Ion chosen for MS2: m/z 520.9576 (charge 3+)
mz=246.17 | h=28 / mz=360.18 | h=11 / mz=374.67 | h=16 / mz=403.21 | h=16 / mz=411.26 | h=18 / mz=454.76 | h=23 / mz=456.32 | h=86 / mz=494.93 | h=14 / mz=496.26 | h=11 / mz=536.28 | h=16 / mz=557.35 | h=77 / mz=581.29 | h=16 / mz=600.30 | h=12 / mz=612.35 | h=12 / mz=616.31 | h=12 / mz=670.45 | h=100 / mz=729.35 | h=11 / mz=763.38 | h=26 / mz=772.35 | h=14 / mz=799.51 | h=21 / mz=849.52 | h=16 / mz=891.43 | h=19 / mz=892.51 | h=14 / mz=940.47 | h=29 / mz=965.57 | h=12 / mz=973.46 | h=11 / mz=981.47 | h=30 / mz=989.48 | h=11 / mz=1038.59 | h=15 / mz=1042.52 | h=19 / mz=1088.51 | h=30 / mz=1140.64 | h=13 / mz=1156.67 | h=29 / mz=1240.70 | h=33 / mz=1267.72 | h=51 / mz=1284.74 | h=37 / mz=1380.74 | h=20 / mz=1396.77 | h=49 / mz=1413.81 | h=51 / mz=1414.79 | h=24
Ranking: {"FEKTQEQLTPLVK": 0.99}
Mods: none | Mass error: -3.2 ppm | Explained intensity: 55% | Bonds covered: 7 of 12 | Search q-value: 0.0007 | Measured neutral mass: 1559.851 Da | Specificity: one end was not made by the enzyme
Assigned peaks:
mz=246.17 | h=28 | id=? / mz=360.18 | h=11 | id=? / mz=374.67 | h=16 | id=? / mz=403.21 | h=16 | id=? / mz=411.26 | h=18 | id=? / mz=454.76 | h=23 | id=? / mz=456.32 | h=86 | id=y4 / mz=494.93 | h=14 | id=? / mz=496.26 | h=11 | id=? / mz=536.28 | h=16 | id=? / mz=557.35 | h=77 | id=y5 / mz=581.29 | h=16 | id=? / mz=600.30 | h=12 | id=? / mz=612.35 | h=12 | id=? / mz=616.31 | h=12 | id=b5-H2O / mz=670.45 | h=100 | id=y6 / mz=729.35 | h=11 | id=? / mz=763.38 | h=26 | id=b6 / mz=772.35 | h=14 | id=? / mz=799.51 | h=21 | id=? / mz=849.52 | h=16 | id=? / mz=891.43 | h=19 | id=b7 / mz=892.51 | h=14 | id=? / mz=940.47 | h=29 | id=? / mz=965.57 | h=12 | id=? / mz=973.46 | h=11 | id=? / mz=981.47 | h=30 | id=? / mz=989.48 | h=11 | id=? / mz=1038.59 | h=15 | id=y9-NH3 / mz=1042.52 | h=19 | id=? / mz=1088.51 | h=30 | id=b9-NH3 / mz=1140.64 | h=13 | id=? / mz=1156.67 | h=29 | id=y10 / mz=1240.70 | h=33 | id=? / mz=1267.72 | h=51 | id=y11-NH3 / mz=1284.74 | h=37 | id=y11 / mz=1380.74 | h=20 | id=? / mz=1396.77 | h=49 | id=b12-H2O / mz=1413.81 | h=51 | id=y12 / mz=1414.79 | h=24 | id=?

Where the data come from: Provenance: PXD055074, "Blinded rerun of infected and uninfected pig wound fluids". This sample is of Sus scrofa domesticus origin. enzyme=trypsin. Acquisition instrument: timsTOF HT.